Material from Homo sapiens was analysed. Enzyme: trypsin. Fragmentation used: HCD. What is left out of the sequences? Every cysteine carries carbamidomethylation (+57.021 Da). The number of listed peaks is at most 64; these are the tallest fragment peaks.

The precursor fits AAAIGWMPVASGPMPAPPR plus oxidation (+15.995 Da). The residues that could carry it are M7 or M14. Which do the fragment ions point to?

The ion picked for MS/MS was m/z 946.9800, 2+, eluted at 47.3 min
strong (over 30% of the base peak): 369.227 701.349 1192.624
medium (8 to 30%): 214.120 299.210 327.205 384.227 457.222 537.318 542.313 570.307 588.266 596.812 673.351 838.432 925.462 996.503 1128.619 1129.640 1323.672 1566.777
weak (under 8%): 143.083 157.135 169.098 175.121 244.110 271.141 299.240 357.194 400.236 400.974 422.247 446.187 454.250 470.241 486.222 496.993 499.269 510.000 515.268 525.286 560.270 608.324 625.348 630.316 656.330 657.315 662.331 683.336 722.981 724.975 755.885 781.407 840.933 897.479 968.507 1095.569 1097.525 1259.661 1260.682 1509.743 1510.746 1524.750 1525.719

M14 is the site: AAAIGWMPVASGPM(+15.99)PAPPR. Looking at b7 at 701.349, y9 at 925.462 and y12 at 1192.624, the match is with M14, not with M7.

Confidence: good
What each peak is:
175.121  y1 +R
369.227  y3 +PP
537.318  y5 +PA
781.407  y7 +PM(+15.99)
838.432  y8 +G
925.462  y9 +S
996.503  y10 +A
1095.569  y11 +V
1192.624  y12 +P
596.812  y12++
1323.672  y13 +M
662.331  y13++
1509.743  y14 +W
1566.777  y15 +G
143.083  b2 +AA
214.120  b3 +A
327.205  b4 +I
384.227  b5 +G
570.307  b6 +W
701.349  b7 +M
897.479  b9 +PV
968.507  b10 +A
1524.750  b16
1128.619  y12-CH4SO
1259.661  y13-CH4SO
683.336  b7-H2O
299.210  a4
542.313  a6
673.351  a7
169.098  int. PA
244.110  int. GW
357.194  int. IGW
1510.746  y14 isotope